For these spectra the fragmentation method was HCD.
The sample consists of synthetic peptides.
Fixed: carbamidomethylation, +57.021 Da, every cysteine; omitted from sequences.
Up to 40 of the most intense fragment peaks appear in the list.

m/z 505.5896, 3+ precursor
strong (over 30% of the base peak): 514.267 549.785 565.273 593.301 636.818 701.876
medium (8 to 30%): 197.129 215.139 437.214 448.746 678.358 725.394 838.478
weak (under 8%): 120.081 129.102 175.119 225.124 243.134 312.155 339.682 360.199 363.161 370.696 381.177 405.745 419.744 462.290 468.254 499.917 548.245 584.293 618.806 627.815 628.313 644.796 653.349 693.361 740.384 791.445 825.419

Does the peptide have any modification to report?
No, nothing to report.

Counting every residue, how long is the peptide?
The peptide has 14 residues.

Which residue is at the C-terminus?
R (arginine).

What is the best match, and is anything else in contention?
ELSSAMRPPWGAGR
Certainty: confident, 99%
Other candidates: none in contention

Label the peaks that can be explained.
636.818	y12++
514.267	y9++
549.785	y10++
593.301	y11++
215.139	a2
448.746	y8++
693.361	y13++
499.917	parent-NH3+++
225.124	b2-H2O
740.384	y7
243.134	b2
175.119	y1
312.155	b3-H2O
370.696	y7++
360.199	y4
628.313	y12-H2O++ isotope
627.815	y12-H2O++
584.293	y11-H2O++

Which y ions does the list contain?
y1, y4, y7, y8, y9, y10, y11, y12 and y13.

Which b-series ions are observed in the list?
b2.

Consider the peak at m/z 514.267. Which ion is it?
The identity of the m/z 514.267 peak is y9++: the last 9 residues (MRPPWGAGR), charge 2+.